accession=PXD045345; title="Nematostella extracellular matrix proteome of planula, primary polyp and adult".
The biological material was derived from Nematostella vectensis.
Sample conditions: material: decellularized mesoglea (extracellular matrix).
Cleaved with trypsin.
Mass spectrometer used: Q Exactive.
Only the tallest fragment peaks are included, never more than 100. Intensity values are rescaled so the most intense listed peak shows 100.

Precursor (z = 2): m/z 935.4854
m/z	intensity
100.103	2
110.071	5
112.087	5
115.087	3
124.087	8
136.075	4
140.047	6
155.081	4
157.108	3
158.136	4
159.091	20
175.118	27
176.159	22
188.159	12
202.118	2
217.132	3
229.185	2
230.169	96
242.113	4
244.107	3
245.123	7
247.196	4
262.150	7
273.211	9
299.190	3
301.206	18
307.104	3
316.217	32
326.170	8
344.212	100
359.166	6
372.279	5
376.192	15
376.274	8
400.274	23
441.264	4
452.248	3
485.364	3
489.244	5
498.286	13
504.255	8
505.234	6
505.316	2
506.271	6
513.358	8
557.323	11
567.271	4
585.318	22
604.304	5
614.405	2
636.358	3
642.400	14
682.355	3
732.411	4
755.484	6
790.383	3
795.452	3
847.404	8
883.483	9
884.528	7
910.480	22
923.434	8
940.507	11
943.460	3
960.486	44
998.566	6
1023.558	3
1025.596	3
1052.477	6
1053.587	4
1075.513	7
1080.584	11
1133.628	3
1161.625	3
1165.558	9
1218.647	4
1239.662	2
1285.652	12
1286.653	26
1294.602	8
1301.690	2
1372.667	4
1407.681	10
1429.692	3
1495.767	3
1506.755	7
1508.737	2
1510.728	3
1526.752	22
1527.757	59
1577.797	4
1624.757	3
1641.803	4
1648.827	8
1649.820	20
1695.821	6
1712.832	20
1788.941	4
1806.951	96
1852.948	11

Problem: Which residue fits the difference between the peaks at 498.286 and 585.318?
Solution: Gap of 87.032 observed, consistent with residue mass 87.032 for serine (S).

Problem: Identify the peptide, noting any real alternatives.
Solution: (tmt)-NPGSPLDLGWVENSR (confidence 99%)

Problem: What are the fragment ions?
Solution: imm. R-NH3 = 112.087, y(1)-H2O = 157.108, imm. W = 159.091, y(1) = 175.118, whole tag = 230.169, internal-PGS = 242.113, y(2)-NH3 = 245.123, y(2) = 262.150, a(1) = 316.217, internal-PLD = 326.170, b(1) = 344.212, y(3)-NH3 = 359.166, y(3) = 376.192, b(2) = 441.264, internal-PGSPL = 452.248, b(3) = 498.286, y(4) = 505.234, a(4) = 557.323, internal-PGSPLD = 567.271, b(4) = 585.318, y(5) = 604.304, internal-PLDLGW = 682.355, y(6) = 790.383, b(6) = 795.452, y(7) = 847.404, b(7) = 910.480, y(8)-NH3 = 943.460, y(8) = 960.486, b(8) = 1023.558, y(9) = 1075.513, b(9) = 1080.584, y(11) = 1285.652, y(13) = 1429.692, y(14)-H2O = 1508.737, y(14) = 1526.752

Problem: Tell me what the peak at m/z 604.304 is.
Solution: The peak at m/z 604.304 is y(5): the last 5 residues (VENSR), charge 1+.

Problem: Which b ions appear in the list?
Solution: b1, b2, b3, b4, b6, b7, b8 and b9.